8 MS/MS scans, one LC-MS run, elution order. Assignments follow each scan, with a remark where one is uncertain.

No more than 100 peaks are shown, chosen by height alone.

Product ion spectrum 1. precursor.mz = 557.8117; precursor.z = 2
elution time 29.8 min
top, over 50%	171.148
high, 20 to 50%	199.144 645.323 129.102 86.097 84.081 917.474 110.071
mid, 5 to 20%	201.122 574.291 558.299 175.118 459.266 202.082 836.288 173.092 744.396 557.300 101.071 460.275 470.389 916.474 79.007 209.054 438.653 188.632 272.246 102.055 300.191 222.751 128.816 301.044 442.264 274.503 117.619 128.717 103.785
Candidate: VVTAVAN(+0.98)GNLR
Probability: 98%
Modifications: deamidation on N7
Error: -4.8 ppm
Peak identities: 175.118 [y1], 459.266 [y4], 574.291 [y5], 645.323 [y6], 744.396 [y7], 916.474 [y9], 199.144 [b2], 300.191 [b3], 171.148 [a2], 173.092 [internal TA], 201.122 [internal VT], 86.097 [immonium L/I]

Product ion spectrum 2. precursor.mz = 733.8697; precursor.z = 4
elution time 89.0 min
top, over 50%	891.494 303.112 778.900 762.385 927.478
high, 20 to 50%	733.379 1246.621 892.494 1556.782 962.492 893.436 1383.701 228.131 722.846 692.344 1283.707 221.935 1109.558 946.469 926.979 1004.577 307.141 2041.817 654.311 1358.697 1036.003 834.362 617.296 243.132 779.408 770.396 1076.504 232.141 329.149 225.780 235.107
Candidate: AQESGFSIGTTGSVLIHHFGMVTQDAIK with an M+1 precursor
Probability: 60%
Peak identities: 962.492 [y9], 1109.558 [y10], 1246.621 [y11], 1383.701 [y12], 692.344 [y12(2+)], 926.979 [y17(2+)], 329.149 [b3], 927.478 [y17(2+) iso1]

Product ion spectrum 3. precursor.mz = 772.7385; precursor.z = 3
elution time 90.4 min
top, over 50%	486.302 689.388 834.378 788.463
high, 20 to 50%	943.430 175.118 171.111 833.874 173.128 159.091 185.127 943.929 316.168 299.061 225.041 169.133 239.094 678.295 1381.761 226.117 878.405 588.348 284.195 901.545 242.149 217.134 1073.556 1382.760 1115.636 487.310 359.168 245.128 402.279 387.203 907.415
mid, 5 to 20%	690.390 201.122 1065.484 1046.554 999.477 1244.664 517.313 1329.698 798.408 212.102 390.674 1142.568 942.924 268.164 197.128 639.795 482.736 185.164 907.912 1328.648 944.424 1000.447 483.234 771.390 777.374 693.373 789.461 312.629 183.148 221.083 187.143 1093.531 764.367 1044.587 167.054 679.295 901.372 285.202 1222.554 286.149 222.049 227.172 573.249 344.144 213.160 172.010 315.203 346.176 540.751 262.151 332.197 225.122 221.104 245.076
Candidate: GILMDEFKHEDVLVTALTQR with an M+1 precursor
Probability: 99%
Modifications: none
Peak identities: 175.118 [y1], 517.313 [y4], 588.348 [y5], 689.388 [y6], 788.463 [y7], 901.545 [y8], 1115.636 [y10], 1244.664 [y11], 1381.761 [y12], 171.111 [b2], 284.195 [b3], 764.367 [b13(2+)], 286.149 [y2-NH3], 387.203 [y3-NH3], 344.144 [internal EDV], 690.390 [y6 iso1], 789.461 [y7 iso1], 1382.760 [y12 iso1]

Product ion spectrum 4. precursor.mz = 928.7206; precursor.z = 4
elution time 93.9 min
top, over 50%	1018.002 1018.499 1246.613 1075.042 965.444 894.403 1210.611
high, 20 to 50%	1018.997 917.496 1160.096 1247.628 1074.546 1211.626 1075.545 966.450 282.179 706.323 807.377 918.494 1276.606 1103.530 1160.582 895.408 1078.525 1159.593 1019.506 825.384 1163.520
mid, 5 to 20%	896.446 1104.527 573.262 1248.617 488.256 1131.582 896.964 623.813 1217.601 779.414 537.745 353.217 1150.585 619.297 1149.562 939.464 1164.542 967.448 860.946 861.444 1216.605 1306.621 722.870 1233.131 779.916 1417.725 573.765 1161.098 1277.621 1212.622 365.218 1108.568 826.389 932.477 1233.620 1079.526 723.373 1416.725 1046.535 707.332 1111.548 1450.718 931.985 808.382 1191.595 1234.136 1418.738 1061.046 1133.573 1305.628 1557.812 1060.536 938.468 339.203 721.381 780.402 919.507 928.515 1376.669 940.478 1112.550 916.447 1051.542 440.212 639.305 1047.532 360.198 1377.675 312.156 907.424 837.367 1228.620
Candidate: LAVNEHFQTAVPHIYAAGDIIGFPALASTSMQQGR with an M+1 precursor
Probability: 99%
Modifications: none
Peak identities: 360.198 [y3], 488.256 [y4], 619.297 [y5], 706.323 [y6], 807.377 [y7], 894.403 [y8], 965.444 [y9], 1078.525 [y10], 1149.562 [y11], 1246.613 [y12], 623.813 [y12(2+)], 1450.718 [y14], 939.464 [b8], 1111.548 [b10], 1210.611 [b11], 722.870 [b13(2+)], 1557.812 [b14], 779.414 [b14(2+)], 860.946 [b15(2+)], 896.446 [b16(2+)], 931.985 [b17(2+)], 1018.002 [b19(2+)], 1074.546 [b20(2+)], 1159.593 [b22(2+)], 1233.131 [b23(2+)], 1160.582 [b33(3+)], 1228.620 [y12-H2O], 1376.669 [y13-NH3], 916.447 [y18-NH3(2+)], 1150.585 [b22-H2O(2+)], 282.179 [internal PAL], 353.217 [internal PALA], 707.332 [y6 iso1], 723.373 [b13(2+) iso1], 779.916 [b14(2+) iso1], 808.382 [y7 iso1], 861.444 [b15(2+) iso1], 895.408 [y8 iso1], 966.450 [y9 iso1], 967.448 [y9 iso2], 1018.499 [b19(2+) iso1], 1018.997 [b19(2+) iso2], 1019.506 [b19(2+) iso3], 1075.042 [b20(2+) iso1], 1075.545 [b20(2+) iso2], 1079.526 [y10 iso1], 1112.550 [b10 iso1], 1160.096 [b22(2+) iso1], 1377.675 [y13-NH3 iso1]

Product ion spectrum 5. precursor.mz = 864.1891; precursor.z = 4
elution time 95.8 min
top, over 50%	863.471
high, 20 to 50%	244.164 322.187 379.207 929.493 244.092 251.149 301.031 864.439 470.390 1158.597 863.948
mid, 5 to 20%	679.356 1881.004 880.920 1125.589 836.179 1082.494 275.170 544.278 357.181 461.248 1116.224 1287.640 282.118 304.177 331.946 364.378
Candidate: ALHGISGDDESKATLNELITVETQHLAFWQK with an M+2 precursor
Probability: 75%
Other possibilities: ALHGISGDDESKATLN(+0.98)ELITVETQHLAFWQK with an M+1 precursor - 10%
The extra dalton could be deamidation or an isotope peak.
Peak identities, assuming the first: 275.170 [y2], 461.248 [y3], 679.356 [y5], 929.493 [y7], 1158.597 [y9], 1287.640 [y10], 322.187 [b3], 379.207 [b4], 304.177 [b3-H2O], 244.092 [internal NE], 251.149 [internal LH]

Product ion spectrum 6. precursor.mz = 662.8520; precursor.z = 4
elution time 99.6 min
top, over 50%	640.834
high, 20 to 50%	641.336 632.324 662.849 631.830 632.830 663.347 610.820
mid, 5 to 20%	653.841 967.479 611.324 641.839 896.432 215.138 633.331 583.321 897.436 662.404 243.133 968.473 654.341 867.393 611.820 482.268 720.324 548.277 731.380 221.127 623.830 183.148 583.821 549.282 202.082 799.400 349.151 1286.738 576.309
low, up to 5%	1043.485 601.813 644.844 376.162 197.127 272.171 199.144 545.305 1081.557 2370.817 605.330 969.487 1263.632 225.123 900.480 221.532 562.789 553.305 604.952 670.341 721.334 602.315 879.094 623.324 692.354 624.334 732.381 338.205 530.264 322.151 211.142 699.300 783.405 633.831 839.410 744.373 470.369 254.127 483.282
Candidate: VVSN(+0.98)FIVQALQGKPLSVFGDGSQTR
Probability: 40%
Other possibilities: VVSNFIVQ(+0.98)ALQGKPLSVFGDGSQTR - 10%; VVSNFIVQALQ(+0.98)GKPLSVFGDGSQTR - 10%
Peak identities, assuming the first: 720.324 [y7], 867.393 [y8], 1263.632 [y12], 632.324 [y12(2+)], 199.144 [b2], 548.277 [b5], 623.324 [y12-H2O(2+)], 530.264 [b5-H2O], 549.282 [b5 iso1], 632.830 [y12(2+) iso1], 633.331 [y12(2+) iso2], 633.831 [y12(2+) iso3]

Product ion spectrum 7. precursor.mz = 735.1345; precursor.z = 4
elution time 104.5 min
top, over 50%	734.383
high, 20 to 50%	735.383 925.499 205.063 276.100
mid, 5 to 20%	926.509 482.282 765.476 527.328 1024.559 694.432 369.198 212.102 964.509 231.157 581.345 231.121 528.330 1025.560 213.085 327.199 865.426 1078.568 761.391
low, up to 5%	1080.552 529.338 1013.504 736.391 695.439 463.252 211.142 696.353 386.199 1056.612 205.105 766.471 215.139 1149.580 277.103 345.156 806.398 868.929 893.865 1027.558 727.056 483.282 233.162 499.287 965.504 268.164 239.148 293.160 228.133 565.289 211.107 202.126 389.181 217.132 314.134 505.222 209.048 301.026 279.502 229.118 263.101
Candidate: M(+15.99)GALDFAGGAVVHISSGAAALVC(+57.02)ALVLGHR with an M+1 precursor
Probability: 90%
Modifications: oxidation on M1 and carbamidomethylation on C23
Peak identities: 369.198 [y3], 482.282 [y4], 581.345 [y5], 694.432 [y6], 765.476 [y7], 925.499 [y8], 463.252 [y8(2+)], 1024.559 [y9], 205.063 [b2], 276.100 [b3], 389.181 [b4], 212.102 [b3-CH4SO], 228.133 [internal GAV], 229.118 [internal LD], 263.101 [internal DF], 327.199 [internal GAVV], 345.156 [internal C(+57.02)AL], 277.103 [b3 iso1], 483.282 [y4 iso1], 695.439 [y6 iso1], 926.509 [y8 iso1], 1025.560 [y9 iso1]

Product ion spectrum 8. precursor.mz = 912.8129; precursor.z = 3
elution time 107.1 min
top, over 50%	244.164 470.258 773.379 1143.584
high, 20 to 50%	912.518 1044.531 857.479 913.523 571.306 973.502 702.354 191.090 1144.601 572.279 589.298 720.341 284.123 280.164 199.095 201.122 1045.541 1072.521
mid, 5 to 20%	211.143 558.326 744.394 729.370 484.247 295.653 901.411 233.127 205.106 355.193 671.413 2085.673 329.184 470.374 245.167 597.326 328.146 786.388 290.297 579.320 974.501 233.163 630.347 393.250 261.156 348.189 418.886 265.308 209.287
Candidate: ADPISLFLPYSQLM(+15.99)VASLAMTPEPK with an M+1 precursor
Probability: 90%
Modifications: oxidation on M14
Peak identities: 244.164 [y2], 470.258 [y4], 571.306 [y5], 702.354 [y6], 773.379 [y7], 973.502 [y9], 1044.531 [y10], 1143.584 [y11], 284.123 [b3], 484.247 [b5], 597.326 [b6], 744.394 [b7], 857.479 [b8], 355.193 [y3-H2O], 579.320 [b6-H2O], 201.122 [internal IS], 211.143 [internal PI], 348.189 [internal SLF], 558.326 [internal PISLF], 589.298 [internal PYSQL], 671.413 [internal PISLFL], 245.167 [y2 iso1], 974.501 [y9 iso1], 1045.541 [y10 iso1]

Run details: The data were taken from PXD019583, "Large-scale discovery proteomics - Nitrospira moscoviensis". Taxon: Nitrospira moscoviensis. Recorded for this sample: run type: fraction series; strain: M-1; genome: NZ_CP011801.1; material: cells; medium: NOB mineral salts medium with nitrite; setting: membrane bioreactor, steady state; extract: soluble protein fraction, high pH reversed-phase fractionated; fraction: high pH fraction 8. Protease used: trypsin. Run on Q Exactive.